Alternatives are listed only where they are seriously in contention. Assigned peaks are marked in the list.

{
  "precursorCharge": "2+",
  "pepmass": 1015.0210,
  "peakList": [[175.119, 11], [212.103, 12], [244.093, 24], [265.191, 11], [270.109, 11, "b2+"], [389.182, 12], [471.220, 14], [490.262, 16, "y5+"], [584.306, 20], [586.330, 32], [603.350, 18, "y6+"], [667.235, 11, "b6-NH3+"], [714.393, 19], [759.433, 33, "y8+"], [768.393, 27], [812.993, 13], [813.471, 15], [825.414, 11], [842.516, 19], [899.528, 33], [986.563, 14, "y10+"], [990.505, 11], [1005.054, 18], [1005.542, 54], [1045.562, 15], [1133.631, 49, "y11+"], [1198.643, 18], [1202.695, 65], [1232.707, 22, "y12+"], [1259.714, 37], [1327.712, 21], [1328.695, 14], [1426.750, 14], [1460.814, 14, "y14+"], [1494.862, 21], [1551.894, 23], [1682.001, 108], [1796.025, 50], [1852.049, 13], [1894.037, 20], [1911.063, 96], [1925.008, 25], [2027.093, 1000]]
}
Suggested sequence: D(cam)PNNADLVFNLGVLSANAK
Confidence: 0.20
Runners-up: (cam)-DPNNADLVFNLGVLSANAK - 0.20
The doubt is over which residue is modified.
Neutral mass: 2028.027 Da

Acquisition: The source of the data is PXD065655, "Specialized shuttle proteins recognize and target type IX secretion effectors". Material from Flavobacterium johnsoniae was analysed. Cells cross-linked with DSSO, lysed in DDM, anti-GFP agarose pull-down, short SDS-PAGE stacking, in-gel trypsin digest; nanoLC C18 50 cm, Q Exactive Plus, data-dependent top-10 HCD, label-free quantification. Conditions of this sample: strain: CJ1827 (streptomycin-resistant derivative of ATCC 17061); material: cell lysate; medium: Casitone Yeast Extract (CYE); extract: anti-GFP co-immunoprecipitation after DSSO cross-linking. enzyme=trypsin. Data were collected on Q Exactive Plus. The software merged each recognised isotope cluster into one peak at charge 1.